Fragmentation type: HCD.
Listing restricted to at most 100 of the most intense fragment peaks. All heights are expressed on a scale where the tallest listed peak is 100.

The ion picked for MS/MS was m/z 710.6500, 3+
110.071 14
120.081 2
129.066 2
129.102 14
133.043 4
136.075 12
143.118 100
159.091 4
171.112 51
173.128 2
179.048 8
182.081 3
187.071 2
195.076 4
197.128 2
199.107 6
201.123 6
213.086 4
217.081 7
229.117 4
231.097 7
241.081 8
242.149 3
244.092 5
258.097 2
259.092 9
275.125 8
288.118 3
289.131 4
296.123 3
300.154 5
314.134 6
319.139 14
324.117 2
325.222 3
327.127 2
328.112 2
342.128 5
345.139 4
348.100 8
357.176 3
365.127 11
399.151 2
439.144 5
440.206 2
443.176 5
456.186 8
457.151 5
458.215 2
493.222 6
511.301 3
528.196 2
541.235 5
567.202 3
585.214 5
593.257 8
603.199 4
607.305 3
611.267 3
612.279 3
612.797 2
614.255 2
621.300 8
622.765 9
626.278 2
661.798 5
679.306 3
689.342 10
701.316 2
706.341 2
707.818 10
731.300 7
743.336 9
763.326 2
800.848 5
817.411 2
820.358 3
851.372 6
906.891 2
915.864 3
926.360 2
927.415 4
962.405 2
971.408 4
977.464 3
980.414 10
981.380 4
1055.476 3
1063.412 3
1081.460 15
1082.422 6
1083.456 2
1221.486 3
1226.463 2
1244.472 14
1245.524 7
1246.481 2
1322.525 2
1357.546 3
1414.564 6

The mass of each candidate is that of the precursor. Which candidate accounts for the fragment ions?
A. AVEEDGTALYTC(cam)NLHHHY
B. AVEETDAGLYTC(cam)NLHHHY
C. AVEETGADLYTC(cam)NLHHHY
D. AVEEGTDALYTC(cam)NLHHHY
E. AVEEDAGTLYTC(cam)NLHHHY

B: AVEETDAGLYTC(cam)NLHHHY. Matches among the b and y ions: 12 for A, 15 for B, 13 for C, 12 for D and 12 for E.

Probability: 99%
Fragment annotation:
- a2, 143.118
- b2, 171.112
- y8, 1081.460
- imm. H, 110.071
- y2, 319.139
- imm. Y, 136.075
- y7, 980.414
- y11 2+, 707.818
- y12 2+, 743.336
- internal EE, 259.092
- y9 2+, 622.765
- internal HH, 275.125
- internal EE-H2O, 241.081
- y4, 593.257
- internal ET, 231.097
- internal TD, 217.081
- y14 2+, 851.372
- internal VE-CO, 201.123
- internal DAG, 244.092
- b3, 300.154
- y8 2+, 541.235
- y13 2+, 800.848
- internal ET-H2O, 213.086
- imm. C(cam), 133.043
- internal TDAG, 345.139
- internal VE, 229.117
- y16-H2O 2+, 971.408
- y1, 182.081
- y10 2+, 679.306
- internal TDA, 288.118
- internal AGL, 242.149
- internal DAGL, 357.176
- y15-H2O 2+, 906.891
- y5, 706.341
- internal AG, 129.066
- internal DA, 187.071
- y9-NH3 2+, 614.255